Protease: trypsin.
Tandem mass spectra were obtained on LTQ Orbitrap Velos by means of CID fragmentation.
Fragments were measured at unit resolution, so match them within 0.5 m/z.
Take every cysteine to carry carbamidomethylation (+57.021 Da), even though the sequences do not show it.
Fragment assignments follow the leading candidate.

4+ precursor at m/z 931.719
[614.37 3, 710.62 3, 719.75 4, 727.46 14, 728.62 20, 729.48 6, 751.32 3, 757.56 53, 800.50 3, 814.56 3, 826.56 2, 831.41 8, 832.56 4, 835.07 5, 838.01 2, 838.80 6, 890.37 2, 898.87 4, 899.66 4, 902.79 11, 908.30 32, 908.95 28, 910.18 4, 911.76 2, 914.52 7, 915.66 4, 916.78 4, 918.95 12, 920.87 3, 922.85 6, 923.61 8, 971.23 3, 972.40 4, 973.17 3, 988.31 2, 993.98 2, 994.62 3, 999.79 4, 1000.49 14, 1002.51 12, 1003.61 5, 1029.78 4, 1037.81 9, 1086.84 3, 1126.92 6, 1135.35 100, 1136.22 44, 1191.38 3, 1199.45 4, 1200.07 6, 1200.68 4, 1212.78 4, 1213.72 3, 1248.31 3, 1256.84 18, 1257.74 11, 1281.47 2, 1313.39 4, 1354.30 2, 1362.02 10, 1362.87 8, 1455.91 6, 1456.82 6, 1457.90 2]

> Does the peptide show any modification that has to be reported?
No, none to report.

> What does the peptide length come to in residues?
34 residues long.

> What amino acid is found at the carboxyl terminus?
Lysine, symbol K.

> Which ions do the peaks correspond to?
[(614.37, "b6"), (728.62, "b14++"), (814.56, "b8"), (908.30, "y24+++"), (1002.51, "b10"), (1003.61, "b10 iso1"), (1037.81, "y28+++"), (1135.35, "y20++"), (1212.78, "b12"), (1213.72, "b12 iso1"), (1256.84, "y22++"), (1313.39, "y23++"), (1362.02, "y24++")]

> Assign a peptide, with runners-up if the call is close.
TGDKVIISTSPINEPNNFQTNYDGFVKEVPQGSK (99%)

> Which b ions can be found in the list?
b6, b8, b10, b12 and b14.

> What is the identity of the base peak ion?
That's y20++ at m/z 1135.35, in other words the last 20 residues (PNNFQTNYDGFVKEVPQGSK), charge 2+.

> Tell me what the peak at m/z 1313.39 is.
Identity of m/z 1313.39: y23++ - the last 23 residues (INEPNNFQTNYDGFVKEVPQGSK), charge 2+.